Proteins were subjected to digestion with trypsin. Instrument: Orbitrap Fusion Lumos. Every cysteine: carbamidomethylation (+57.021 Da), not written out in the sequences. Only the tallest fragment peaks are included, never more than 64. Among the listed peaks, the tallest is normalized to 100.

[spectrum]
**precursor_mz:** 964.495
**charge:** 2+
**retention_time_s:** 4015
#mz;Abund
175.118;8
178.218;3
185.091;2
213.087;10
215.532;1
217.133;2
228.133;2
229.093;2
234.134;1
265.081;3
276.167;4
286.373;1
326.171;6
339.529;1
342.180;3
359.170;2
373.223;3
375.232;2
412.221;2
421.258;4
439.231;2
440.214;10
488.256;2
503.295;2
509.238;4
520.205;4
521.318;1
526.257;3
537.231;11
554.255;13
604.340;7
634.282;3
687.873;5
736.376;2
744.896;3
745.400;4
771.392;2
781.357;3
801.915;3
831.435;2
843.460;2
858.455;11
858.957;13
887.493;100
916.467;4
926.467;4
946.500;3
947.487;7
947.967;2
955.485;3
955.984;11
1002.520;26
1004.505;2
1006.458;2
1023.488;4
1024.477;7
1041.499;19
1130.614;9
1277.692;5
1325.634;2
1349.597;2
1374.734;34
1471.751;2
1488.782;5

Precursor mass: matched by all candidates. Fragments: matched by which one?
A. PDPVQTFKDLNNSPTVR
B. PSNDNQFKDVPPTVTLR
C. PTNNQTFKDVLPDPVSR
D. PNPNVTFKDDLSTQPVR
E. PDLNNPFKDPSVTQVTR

E fits best. In terms of matched b and y ions, the counts are 4 for A, 2 for B, 1 for C, 2 for D and 21 for E.

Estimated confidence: confident
Matched peaks:
y(1) 175.118
a(2) 185.091
b(2) 213.087
int LN 228.133
int NN 229.093
y(2) 276.167
b(3) 326.171
int NPF 359.170
int PFK 373.223
y(3) 375.232
a(4) 412.221
int LNNP 439.231
b(4) 440.214
y(4) 503.295
a(5) 526.257
b(5)-NH3 537.231
b(5) 554.255
y(5) 604.340
b(6)-NH3 634.282
y(12)^2 687.873
y(13)-NH3^2 736.376
y(13)^2 744.896
y(13)^2 isotope 745.400
b(7)-NH3 781.357
y(14)^2 801.915
y(15)^2 858.455
y(15)^2 isotope 858.957
y(8) 887.493
b(8) 926.467
precursor-H2O^2 955.485
precursor-NH3^2 955.984
y(9) 1002.520
b(9)-H2O 1023.488
b(9)-NH3 1024.477
b(9) 1041.499
y(10) 1130.614
y(11) 1277.692
y(12) 1374.734
y(13)-NH3 1471.751
y(13) 1488.782